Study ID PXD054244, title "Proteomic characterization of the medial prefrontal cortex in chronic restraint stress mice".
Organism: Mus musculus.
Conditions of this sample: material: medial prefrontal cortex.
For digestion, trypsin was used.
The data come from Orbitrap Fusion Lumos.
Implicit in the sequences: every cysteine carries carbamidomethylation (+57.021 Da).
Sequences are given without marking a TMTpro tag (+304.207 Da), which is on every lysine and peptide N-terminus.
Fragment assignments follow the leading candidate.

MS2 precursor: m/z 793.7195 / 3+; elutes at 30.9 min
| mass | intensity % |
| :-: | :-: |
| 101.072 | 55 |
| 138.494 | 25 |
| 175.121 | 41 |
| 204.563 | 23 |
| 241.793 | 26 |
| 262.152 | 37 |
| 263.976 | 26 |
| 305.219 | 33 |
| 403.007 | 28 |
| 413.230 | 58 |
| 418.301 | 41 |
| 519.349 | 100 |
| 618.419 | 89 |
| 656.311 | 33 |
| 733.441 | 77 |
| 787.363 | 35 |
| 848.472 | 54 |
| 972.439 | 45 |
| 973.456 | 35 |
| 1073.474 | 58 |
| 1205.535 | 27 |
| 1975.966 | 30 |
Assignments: 175.121 y1, 413.230 y3, 656.311 y6, 787.363 y7, 972.439 y9, 1073.474 y10, 418.301 b1, 519.349 b2, 618.419 b3, 733.441 b4, 848.472 b5, 101.072 imm(Q)
Best candidate: LTVDDQQAMTGQMAGDHTR
P(correct): 0.99
Other candidates: none close
Modifications: only the fixed ones
Elemental formula: C90[13C]7H160N28[15N]2O35S2
Theoretical neutral mass: 2378.1279 Da
Cleavages seen: 11 of 18
Protein match: Neurexin-1 (Nrxn1, Q9CS84)
Position in protein: 830-848
Species: Mus musculus
Measured neutral mass: 2378.137 Da